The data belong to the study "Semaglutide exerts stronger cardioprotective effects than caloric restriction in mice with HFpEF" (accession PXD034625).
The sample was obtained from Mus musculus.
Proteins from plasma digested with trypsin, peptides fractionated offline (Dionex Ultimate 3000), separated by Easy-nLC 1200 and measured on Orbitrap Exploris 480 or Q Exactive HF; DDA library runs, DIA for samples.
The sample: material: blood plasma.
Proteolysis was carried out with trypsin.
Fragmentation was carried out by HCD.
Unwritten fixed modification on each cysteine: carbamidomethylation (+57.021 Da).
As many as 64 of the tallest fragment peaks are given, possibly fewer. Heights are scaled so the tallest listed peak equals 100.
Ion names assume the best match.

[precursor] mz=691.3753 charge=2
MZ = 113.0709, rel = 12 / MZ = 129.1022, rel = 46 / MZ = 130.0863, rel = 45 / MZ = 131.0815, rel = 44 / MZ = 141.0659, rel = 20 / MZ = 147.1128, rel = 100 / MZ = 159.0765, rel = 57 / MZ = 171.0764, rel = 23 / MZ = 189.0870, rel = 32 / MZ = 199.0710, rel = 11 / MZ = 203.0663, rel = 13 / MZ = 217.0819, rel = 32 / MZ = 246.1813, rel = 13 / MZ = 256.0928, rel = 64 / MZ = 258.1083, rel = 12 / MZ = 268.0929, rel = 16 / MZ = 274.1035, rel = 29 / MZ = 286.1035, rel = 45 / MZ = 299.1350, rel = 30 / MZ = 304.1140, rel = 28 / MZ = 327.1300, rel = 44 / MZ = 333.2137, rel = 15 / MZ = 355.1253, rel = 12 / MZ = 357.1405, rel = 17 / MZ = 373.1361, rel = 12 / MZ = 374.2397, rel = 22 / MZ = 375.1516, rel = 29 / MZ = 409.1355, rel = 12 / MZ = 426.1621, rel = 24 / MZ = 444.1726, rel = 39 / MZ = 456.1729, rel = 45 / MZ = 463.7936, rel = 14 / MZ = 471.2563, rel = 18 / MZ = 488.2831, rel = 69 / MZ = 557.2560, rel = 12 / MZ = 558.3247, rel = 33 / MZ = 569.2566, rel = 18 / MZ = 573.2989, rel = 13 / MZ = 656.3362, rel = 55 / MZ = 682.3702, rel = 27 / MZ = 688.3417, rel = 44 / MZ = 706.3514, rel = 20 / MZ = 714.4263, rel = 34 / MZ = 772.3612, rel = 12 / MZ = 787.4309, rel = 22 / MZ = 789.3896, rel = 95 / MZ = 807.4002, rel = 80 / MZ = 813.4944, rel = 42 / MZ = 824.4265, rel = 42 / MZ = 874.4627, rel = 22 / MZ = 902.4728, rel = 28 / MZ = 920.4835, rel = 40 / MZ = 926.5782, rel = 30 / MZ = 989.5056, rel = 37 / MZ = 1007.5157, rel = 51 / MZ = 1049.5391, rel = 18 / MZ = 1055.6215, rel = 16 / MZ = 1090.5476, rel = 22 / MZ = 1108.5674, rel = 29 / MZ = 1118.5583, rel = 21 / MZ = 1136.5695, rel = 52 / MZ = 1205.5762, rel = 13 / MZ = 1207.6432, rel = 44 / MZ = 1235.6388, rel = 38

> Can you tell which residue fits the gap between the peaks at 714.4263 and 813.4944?
A gap of 99.0681 fits valine (V), residue mass 99.0684.

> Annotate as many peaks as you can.
| m/z | ion |
|---|---|
| 147.1128 | y1 +K |
| 246.1813 | y2 +V |
| 333.2137 | y3 +S |
| 558.3247 | y6 +PGA |
| 714.4263 | y7 +R |
| 813.4944 | y8 +V |
| 926.5782 | y9 +L |
| 463.7936 | y9^2+ |
| 1055.6215 | y10 +E |
| 199.0710 | b2 +[Gln->pyro-Glu]-QS |
| 256.0928 | b3 +G |
| 327.1300 | b4 +A |
| 456.1729 | b5 +E |
| 569.2566 | b6 +L |
| 824.4265 | b8 +VR |
| 1049.5391 | b11 +PGA |
| 1136.5695 | b12 +S |
| 1235.6388 | b13 +V |
| 129.1022 | y1-H2O |
| 130.0863 | y1-NH3 |
| 807.4002 | b8-NH3 |
| 1118.5583 | b12-H2O |
| 171.0764 | a2 |
| 299.1350 | a4 |
| 1108.5674 | a12 |
| 1207.6432 | a13 |
| 682.3702 | p-H2O^2+ |
| 131.0815 | int(AS-CO) |
| 141.0659 | int(AS-H2O) |
| 159.0765 | int(AS) |
| 258.1083 | int(GAE) |

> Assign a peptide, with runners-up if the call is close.
[Gln->pyro-Glu]-QSGAELVRPGASVK
How sure: 99%

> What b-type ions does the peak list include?
b2, b3, b4, b5, b6, b8, b11, b12 and b13.